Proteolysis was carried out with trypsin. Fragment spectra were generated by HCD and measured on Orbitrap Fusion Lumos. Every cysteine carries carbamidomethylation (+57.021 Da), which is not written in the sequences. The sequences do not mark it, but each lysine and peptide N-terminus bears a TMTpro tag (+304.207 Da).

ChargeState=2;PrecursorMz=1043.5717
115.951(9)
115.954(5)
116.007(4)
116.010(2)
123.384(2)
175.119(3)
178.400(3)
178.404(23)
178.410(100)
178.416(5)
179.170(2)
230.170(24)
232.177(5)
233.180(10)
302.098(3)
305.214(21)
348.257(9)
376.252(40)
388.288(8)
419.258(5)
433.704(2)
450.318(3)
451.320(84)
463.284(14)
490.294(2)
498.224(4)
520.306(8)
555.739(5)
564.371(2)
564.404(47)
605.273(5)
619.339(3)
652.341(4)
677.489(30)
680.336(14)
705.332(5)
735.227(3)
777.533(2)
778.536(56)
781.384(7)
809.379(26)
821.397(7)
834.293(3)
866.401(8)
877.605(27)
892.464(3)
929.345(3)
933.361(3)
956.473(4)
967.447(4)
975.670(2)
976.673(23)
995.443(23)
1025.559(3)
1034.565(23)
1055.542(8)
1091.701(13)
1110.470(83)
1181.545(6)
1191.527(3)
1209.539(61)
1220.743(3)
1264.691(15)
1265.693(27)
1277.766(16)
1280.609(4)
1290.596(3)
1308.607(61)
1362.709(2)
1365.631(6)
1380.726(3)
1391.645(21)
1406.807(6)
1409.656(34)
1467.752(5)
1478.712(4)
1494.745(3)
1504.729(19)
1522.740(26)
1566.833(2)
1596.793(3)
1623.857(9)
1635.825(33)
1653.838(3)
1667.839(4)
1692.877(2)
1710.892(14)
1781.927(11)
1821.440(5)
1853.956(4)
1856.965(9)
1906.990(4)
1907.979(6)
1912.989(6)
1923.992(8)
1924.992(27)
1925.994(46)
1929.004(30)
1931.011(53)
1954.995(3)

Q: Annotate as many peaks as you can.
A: 451.320 y(1) +K; 564.404 y(2) +L; 677.489 y(3) +L; 778.536 y(4) +T; 877.605 y(5) +V; 976.673 y(6) +V; 1091.701 y(7) +D; 1220.743 y(8) +E; 1277.766 y(9) +G; 1406.807 y(10) +E; 1566.833 y(11) +C; 1623.857 y(12) +G; 1710.892 y(13) +S; 376.252 b(1) +A; 463.284 b(2) +S; 520.306 b(3) +G; 680.336 b(4) +C; 809.379 b(5) +E; 866.401 b(6) +G; 995.443 b(7) +E; 1110.470 b(8) +D; 1209.539 b(9) +V; 1308.607 b(10) +V; 1409.656 b(11) +T; 1522.740 b(12) +L; 1635.825 b(13) +L; 1692.877 y(13)-H2O; 1191.527 b(9)-H2O; 1290.596 b(10)-H2O; 1391.645 b(11)-H2O; 1504.729 b(12)-H2O; 348.257 a(1); 652.341 a(4); 781.384 a(5); 967.447 a(7); 1181.545 a(9); 1280.609 a(10); 1494.745 a(12); 1034.565 prec-H2O^2+; 302.098 int. GED; 305.214 tag ion

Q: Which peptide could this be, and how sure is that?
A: ASGCEGEDVVTLLK (prob. 99%)

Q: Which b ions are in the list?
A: b1, b2, b3, b4, b5, b6, b7, b8, b9, b10, b11, b12 and b13.

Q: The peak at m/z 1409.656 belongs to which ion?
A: m/z 1409.656 is labelled b(11), which refers to the first 11 residues (ASGCEGEDVVT), charge 1+.